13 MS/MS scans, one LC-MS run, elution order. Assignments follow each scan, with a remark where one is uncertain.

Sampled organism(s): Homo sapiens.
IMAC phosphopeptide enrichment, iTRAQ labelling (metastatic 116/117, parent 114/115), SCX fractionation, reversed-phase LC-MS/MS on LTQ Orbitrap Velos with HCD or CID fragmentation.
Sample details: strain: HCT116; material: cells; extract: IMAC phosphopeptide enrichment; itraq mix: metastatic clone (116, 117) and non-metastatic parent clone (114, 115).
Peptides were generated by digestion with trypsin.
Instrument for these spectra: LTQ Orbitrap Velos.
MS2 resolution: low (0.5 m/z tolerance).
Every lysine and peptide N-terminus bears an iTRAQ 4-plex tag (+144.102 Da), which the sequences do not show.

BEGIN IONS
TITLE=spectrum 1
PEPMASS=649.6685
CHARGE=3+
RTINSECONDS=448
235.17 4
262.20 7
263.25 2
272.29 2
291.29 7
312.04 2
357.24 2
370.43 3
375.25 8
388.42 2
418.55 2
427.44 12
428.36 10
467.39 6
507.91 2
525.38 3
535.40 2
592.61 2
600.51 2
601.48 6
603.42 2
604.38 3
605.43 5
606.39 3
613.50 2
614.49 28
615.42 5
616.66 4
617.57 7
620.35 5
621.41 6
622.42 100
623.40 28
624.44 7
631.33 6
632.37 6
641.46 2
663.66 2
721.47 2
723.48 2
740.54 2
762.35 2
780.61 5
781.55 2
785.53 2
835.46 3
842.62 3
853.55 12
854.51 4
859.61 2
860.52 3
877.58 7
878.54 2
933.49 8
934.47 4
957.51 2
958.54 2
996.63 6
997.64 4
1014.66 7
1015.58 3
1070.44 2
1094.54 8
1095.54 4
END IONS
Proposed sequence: RS(ph)PRPDHPGTPPHK (98%)
Observed mass: 1945.984 Da
Fragment ions:
291.29,y1+
418.55,b6-H3PO4++
428.36,y2+
525.38,y3+
622.42,y4+
623.40,y4+ M+1
721.47,b4+
723.48,y5+
780.61,y6+
781.55,y6+ M+1
835.46,b6-H3PO4+
860.52,y7-NH3+
877.58,y7+
878.54,y7+ M+1
933.49,b6+
934.47,b6+ M+1
996.63,y8-H2O+
1014.66,y8+
1015.58,y8+ M+1

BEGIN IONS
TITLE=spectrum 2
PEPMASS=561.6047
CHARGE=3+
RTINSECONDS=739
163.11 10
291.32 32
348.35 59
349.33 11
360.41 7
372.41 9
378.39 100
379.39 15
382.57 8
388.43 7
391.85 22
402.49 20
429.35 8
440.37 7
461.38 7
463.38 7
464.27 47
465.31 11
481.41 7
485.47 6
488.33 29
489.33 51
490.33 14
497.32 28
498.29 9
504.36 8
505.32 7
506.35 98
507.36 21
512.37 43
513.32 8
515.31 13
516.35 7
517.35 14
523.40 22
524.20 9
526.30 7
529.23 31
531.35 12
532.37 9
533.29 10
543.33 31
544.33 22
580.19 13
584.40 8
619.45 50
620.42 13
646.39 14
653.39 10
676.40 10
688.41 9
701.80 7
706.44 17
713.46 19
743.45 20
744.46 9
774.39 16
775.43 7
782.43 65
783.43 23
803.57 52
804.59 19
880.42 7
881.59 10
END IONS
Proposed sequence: QSHSES(ph)PSLQSK (75%); or QSHS(ph)ESPSLQSK (20%)
Observed mass: 1681.792 Da
Fragment ions (best match):
291.32,y1+
378.39,y2+
379.39,y2+ M+1
391.85,b6-H3PO4++
402.49,y6++
440.37,b7-H3PO4++
488.33,y3-H2O+
489.33,b7++
497.32,b3+
498.29,b3+ M+1
506.35,y3+
507.36,y3+ M+1
529.23,prec-H3PO4+++
584.40,b4+
619.45,y4+
620.42,y4+ M+1
653.39,b10++ or y10-H2O++
713.46,b5+
782.43,b6-H3PO4+
783.43,b6-H3PO4+ M+1
803.57,y6+
804.59,y6+ M+1
880.42,b6+

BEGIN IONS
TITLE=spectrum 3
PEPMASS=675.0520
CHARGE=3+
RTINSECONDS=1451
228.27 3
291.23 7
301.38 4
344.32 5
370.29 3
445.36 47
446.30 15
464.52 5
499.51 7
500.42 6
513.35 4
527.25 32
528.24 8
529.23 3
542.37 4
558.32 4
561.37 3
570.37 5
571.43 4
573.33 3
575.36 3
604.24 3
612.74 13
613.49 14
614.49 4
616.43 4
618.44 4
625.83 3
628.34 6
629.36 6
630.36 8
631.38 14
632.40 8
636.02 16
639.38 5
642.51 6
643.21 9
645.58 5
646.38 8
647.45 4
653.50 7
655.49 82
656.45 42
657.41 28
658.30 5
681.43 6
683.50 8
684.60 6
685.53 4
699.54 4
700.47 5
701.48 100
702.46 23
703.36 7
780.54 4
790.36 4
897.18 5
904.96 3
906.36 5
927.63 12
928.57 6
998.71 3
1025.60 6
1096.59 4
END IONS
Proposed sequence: TNKS(ph)PEAKPLPGK (95%)
Observed mass: 2022.134 Da
Fragment ions:
291.23,y1+
445.36,y3+
446.30,y3+ M+1
513.35,b6++
527.25,b10+++
558.32,y4+
612.74,y9++
636.02,b8-H3PO4++
655.49,y5+
656.45,y5+ M+1
701.48,b4-H3PO4+
702.46,b4-H3PO4+ M+1
927.63,y6+
928.57,y6+ M+1
998.71,y7+
1025.60,b6+
1096.59,b7+

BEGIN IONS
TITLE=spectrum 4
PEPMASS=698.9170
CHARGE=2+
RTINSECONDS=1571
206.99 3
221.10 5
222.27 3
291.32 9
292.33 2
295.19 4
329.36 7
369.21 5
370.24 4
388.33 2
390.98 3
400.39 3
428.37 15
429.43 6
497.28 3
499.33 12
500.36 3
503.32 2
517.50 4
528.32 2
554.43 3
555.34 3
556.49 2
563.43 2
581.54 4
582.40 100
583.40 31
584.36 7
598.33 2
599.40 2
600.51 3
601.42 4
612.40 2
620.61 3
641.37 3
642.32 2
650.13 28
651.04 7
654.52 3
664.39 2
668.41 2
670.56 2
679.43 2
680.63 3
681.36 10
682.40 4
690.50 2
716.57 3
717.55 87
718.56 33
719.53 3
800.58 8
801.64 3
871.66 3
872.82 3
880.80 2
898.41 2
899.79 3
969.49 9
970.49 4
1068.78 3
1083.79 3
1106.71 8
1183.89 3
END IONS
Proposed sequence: ALVAT(ph)PGKK (99%)
Observed mass: 1395.819 Da
Fragment ions:
291.32,y1+
329.36,b2+
400.39,a3+
428.37,b3+
429.43,b3+ M+1
499.33,b4+
500.36,b4+ M+1
563.43,y2+
582.40,b5-H3PO4+
583.40,b5-H3PO4+ M+1
620.61,y3+
650.13,prec-H3PO4++
679.43,b6-H3PO4+
717.55,y4+
718.56,y4+ M+1
800.58,y5-H3PO4+
801.64,y5-H3PO4+ M+1
871.66,y6-H3PO4+
969.49,y6+
970.49,y6+ M+1
1068.78,y7+
1083.79,y8-H3PO4+
1106.71,b8+

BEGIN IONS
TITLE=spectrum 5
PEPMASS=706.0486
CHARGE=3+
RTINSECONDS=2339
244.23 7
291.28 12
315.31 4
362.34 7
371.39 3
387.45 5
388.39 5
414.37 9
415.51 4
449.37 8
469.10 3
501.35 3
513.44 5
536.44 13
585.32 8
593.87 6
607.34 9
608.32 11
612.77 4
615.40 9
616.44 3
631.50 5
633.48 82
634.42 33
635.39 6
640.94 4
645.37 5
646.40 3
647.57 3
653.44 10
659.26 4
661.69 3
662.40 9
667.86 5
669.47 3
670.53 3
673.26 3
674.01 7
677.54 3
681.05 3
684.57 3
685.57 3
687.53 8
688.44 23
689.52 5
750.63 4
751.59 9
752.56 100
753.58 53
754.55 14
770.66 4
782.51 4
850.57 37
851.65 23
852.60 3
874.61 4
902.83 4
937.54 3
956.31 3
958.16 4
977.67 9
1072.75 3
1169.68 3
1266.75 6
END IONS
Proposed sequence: VAVVRT(ph)PPKS(ph)PSSAK (85%); or VAVVRT(ph)PPKSPS(ph)SAK (10%)
Observed mass: 2115.124 Da
Fragment ions (best match):
244.23,b1+
291.28,y1+
315.31,b2+
362.34,y2+
414.37,b3+
449.37,y3+
513.44,b4+
536.44,y4+
615.40,y5-H2O+
633.48,y5+
634.42,y5+ M+1
669.47,b5+
752.56,b6-H3PO4+
753.58,b6-H3PO4+ M+1
850.57,b6+
851.65,b6+ M+1
1072.75,y7+
1169.68,y8+
1266.75,y9+

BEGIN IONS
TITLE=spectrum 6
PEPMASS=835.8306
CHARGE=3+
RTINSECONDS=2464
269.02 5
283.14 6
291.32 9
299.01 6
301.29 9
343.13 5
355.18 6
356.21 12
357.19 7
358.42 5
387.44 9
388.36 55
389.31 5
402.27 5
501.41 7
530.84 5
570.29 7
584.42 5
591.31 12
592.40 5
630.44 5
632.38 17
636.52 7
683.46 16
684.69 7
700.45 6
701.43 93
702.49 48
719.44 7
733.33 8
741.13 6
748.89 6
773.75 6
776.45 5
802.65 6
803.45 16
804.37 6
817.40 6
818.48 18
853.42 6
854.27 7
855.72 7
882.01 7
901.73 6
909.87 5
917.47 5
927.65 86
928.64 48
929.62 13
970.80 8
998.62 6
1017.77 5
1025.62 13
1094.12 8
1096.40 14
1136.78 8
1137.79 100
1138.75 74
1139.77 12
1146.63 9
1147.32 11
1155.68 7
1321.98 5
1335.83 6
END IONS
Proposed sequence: TNKS(ph)PEAKPLPGKLPK (95%)
Observed mass: 2504.470 Da
Fragment ions:
291.32,y1+
343.13,b2-NH3+
387.44,y4++
388.36,y2+
389.31,y2+ M+1
501.41,y3+
632.38,b3+
701.43,b4-H3PO4+
702.49,b4-H3PO4+ M+1
773.75,y4+
803.45,prec-H3PO4+++
854.27,y12++
927.65,y6+
928.64,y6+ M+1
998.62,b7-H3PO4+
1025.62,b6+
1096.40,b7+
1137.79,y8+
1138.75,y8+ M+1

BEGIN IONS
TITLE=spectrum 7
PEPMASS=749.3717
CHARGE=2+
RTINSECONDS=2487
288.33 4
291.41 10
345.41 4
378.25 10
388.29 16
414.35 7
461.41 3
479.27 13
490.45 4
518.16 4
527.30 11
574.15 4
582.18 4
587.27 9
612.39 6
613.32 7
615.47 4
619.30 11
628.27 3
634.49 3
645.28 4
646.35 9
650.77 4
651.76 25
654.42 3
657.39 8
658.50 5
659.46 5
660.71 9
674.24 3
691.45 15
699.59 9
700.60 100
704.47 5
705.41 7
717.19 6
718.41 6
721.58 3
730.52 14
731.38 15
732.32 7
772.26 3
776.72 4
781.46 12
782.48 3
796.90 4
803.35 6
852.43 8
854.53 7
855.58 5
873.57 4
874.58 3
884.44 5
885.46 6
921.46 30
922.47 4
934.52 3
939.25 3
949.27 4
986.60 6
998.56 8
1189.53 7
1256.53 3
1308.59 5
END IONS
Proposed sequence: LSS(ph)LRAS(ph)TSK (65%); or LS(ph)SLRAS(ph)TSK (15%); or LSS(ph)LRAST(ph)SK (10%)
Observed mass: 1496.729 Da
Fragment ions (best match):
291.41,y1+
378.25,y2+
388.29,y6-H3PO4++
414.35,b3-H3PO4+
479.27,y3+
527.30,b4-H3PO4+
619.30,y5-H3PO4+
628.27,y4-H2O+
646.35,y4+
700.60,prec-H3PO4++
781.46,b5+
782.48,b5+ M+1
852.43,b6+
873.57,y6+
921.46,b7-H3PO4+
922.47,b7-H3PO4+ M+1
986.60,y7+
1189.53,b9-H2O+

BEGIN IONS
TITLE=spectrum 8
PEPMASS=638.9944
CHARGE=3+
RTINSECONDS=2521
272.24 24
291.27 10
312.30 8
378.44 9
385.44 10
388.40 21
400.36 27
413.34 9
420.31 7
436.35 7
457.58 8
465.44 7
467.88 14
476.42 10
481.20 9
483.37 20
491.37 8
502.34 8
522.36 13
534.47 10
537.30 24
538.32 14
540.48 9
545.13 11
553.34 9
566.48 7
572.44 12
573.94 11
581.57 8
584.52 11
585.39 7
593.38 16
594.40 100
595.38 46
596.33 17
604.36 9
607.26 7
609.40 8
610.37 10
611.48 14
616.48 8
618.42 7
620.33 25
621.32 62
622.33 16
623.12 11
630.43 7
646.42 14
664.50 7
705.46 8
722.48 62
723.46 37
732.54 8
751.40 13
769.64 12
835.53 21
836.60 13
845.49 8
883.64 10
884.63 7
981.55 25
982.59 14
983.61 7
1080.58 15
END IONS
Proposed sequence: RLSTS(ph)PDVIQGHQPR (60%); or RLS(ph)TSPDVIQGHQPR (30%); or RLST(ph)SPDVIQGHQPR (10%)
Observed mass: 1913.961 Da
Fragment ions (best match):
272.24,y2+
312.30,y8+++
400.36,y3+
467.88,y8++
483.37,b3-H2O+
491.37,b7++
537.30,y4+
573.94,y10++
584.52,b4-H2O+
594.40,y5+
595.38,y5+ M+1
705.46,y6-NH3+
722.48,y6+
723.46,y6+ M+1
751.40,y13++ or b5-H2O+
835.53,y7+
836.60,y7+ M+1
981.55,b7+
1080.58,b8+

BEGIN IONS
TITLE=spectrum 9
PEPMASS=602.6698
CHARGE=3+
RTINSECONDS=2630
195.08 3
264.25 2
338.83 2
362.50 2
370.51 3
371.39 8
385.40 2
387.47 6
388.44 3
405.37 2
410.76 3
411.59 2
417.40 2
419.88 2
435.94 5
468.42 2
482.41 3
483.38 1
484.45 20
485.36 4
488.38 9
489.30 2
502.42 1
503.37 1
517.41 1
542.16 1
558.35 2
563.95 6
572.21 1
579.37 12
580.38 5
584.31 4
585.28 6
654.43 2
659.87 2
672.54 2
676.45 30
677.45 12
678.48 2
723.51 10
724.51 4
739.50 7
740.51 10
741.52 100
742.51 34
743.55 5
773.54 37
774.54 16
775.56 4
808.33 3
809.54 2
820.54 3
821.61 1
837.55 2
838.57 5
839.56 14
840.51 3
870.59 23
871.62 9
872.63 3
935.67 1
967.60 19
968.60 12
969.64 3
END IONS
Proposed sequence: KAPSS(ph)PPPPPPPLR (90%); or KAPS(ph)SPPPPPPPLR (5%)
Observed mass: 1804.988 Da
Fragment ions (best match):
371.39,b5-H3PO4++
387.47,y7++
417.40,b1+
419.88,b6-H3PO4++
435.94,y8++
482.41,y4+
483.38,y4+ M+1
484.45,y9++
488.38,b2+
489.30,b2+ M+1
579.37,y5+
580.38,y5+ M+1
676.45,y6+
677.45,y6+ M+1
741.52,b5-H3PO4+
742.51,b5-H3PO4+ M+1
773.54,y7+
774.54,y7+ M+1
838.57,b6-H3PO4+
839.56,b5+
840.51,b5+ M+1
870.59,y8+
871.62,y8+ M+1
935.67,b7-H3PO4+
967.60,y9+
968.60,y9+ M+1

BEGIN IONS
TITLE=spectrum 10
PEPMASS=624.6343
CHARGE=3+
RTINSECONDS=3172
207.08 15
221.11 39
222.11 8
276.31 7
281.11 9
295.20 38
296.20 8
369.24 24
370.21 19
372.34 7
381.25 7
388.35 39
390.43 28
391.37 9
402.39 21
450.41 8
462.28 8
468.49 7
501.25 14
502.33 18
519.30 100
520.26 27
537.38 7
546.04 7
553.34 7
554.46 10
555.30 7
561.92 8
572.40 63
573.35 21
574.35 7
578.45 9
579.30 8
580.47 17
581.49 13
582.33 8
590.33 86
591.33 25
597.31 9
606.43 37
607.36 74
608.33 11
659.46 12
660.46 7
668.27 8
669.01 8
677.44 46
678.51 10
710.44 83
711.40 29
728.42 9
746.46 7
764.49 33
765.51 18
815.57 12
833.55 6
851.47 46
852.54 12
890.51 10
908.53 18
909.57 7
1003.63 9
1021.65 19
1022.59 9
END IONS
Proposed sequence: SST(ph)PLPTISSSAENTR (60%); or SS(ph)TPLPTISSSAENTR (30%); or S(ph)STPLPTISSSAENTR (10%)
Observed mass: 1870.881 Da
Fragment ions (best match):
276.31,y2+
372.34,y3-H2O+
390.43,y3+
391.37,y3+ M+1
402.39,b3-H3PO4+
462.28,b8-H3PO4++
501.25,y4-H2O+
502.33,y4-NH3+ or b8-H2O++
519.30,y4+
520.26,y4+ M+1
546.04,b9-H2O++
572.40,y5-H2O+
590.33,y5+
591.33,y5+ M+1
597.31,b4+
659.46,y6-H2O+
677.44,y6+
678.51,y6+ M+1
710.44,b5+
711.40,b5+ M+1
746.46,y7-H2O+
764.49,y7+
765.51,y7+ M+1
833.55,y8-H2O+
851.47,y8+
852.54,y8+ M+1
890.51,b7-H2O+
908.53,b7+
909.57,b7+ M+1
1003.63,b8-H2O+
1021.65,b8+
1022.59,b8+ M+1

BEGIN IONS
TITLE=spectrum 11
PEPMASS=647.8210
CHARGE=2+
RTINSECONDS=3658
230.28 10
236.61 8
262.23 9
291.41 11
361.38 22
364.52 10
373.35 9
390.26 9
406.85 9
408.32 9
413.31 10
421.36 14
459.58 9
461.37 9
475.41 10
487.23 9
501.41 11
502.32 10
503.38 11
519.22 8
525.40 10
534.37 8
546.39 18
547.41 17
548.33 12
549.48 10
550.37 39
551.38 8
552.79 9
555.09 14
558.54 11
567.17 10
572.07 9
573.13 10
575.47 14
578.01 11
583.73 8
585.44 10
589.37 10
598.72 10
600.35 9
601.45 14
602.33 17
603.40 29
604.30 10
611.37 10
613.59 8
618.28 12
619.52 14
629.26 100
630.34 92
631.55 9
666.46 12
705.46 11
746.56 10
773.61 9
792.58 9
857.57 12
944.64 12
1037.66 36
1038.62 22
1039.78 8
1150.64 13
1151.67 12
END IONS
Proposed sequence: IY(ph)QYIQSR (50%); or IYQY(ph)IQSR (45%)
Observed mass: 1293.627 Da
Fragment ions (best match):
230.28,a1+
262.23,y2+
373.35,y3-NH3+
390.26,y3+
501.41,b2+
503.38,y4+
519.22,y7++
601.45,a3+
611.37,b3-H2O+
629.26,b3+
666.46,y5+
792.58,b4+
1037.66,y7+
1038.62,y7+ M+1

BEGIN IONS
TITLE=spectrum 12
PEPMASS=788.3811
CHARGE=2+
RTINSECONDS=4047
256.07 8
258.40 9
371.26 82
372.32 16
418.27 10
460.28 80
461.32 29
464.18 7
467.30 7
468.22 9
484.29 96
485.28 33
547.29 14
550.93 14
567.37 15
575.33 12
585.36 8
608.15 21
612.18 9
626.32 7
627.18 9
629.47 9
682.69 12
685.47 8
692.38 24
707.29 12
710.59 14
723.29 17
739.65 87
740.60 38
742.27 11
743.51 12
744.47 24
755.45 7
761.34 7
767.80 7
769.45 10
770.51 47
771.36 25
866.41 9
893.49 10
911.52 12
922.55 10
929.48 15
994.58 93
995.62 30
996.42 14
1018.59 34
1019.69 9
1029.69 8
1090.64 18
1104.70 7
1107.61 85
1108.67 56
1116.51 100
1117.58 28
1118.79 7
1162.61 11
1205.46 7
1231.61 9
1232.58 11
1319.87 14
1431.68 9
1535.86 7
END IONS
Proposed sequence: LSDSYSNT(ph)LPVR (55%); or LSDSYS(ph)NTLPVR (40%)
Observed mass: 1574.748 Da
Fragment ions (best match):
256.07,y2-H2O+
258.40,b1+
371.26,y3+
372.32,y3+ M+1
460.28,b3+
461.32,b3+ M+1
467.30,y4-NH3+
484.29,y4+
485.28,y4+ M+1
547.29,b4+
567.37,y5-H3PO4+
692.38,b5-H2O+
710.59,b5+
739.65,prec-H3PO4++
761.34,y6-H2O+
866.41,y7+
893.49,b7-H2O+
911.52,b7+
994.58,b8-H3PO4+
995.62,b8-H3PO4+ M+1
1018.59,y9-H3PO4+
1019.69,y9-H3PO4+ M+1
1029.69,y8+
1107.61,b9-H3PO4+
1108.67,b9-H3PO4+ M+1
1116.51,y9+
1117.58,y9+ M+1
1205.46,b9+
1231.61,y10+

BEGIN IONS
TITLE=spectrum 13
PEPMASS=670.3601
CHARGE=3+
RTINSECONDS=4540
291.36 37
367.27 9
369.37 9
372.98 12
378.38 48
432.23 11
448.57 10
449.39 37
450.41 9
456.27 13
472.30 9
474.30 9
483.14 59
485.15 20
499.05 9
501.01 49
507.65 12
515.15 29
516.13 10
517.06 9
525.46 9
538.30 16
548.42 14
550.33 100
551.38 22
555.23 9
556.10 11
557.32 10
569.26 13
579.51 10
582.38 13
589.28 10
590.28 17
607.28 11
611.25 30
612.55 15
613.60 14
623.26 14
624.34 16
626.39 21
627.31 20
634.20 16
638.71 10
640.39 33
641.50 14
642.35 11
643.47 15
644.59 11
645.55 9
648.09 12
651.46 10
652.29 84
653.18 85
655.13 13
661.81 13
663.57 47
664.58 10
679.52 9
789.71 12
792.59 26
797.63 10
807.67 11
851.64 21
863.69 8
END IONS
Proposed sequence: KTGSY(ph)GALAEITASK (85%); or KTGS(ph)YGALAEITASK (5%)
Observed mass: 2008.058 Da
Fragment ions (best match):
291.36,y1+
378.38,y2+
449.39,y3+
450.41,y3+ M+1
550.33,y4+
551.38,y4+ M+1
663.57,y5+
664.58,y5+ M+1
792.59,y6+
863.69,y7+